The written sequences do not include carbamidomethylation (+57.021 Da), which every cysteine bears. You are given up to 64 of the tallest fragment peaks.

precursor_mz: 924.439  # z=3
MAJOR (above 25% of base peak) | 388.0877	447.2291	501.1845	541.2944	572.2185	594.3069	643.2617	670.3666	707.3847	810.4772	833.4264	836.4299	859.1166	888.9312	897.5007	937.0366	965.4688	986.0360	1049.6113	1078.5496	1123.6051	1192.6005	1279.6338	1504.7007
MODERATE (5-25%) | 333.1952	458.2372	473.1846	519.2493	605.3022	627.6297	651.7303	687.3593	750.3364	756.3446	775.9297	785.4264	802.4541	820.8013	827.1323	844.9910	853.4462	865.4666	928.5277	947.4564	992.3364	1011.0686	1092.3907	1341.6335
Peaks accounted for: nothing assigned
Assignment: unidentified
Neutral mass: 2770.295 Da

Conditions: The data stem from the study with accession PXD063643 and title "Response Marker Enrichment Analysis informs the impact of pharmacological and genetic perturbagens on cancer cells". The sample was sourced from Homo sapiens. The sample: strain: P31/FUJ; material: acute myeloid leukaemia cell line cells; health: acute myeloid leukaemia; treatment: cytarabine; dose: 2 µM; time: 2 h; extract: phosphopeptide enrichment (TiO2). Digestion was done with trypsin. Analysis was carried out on Q Exactive.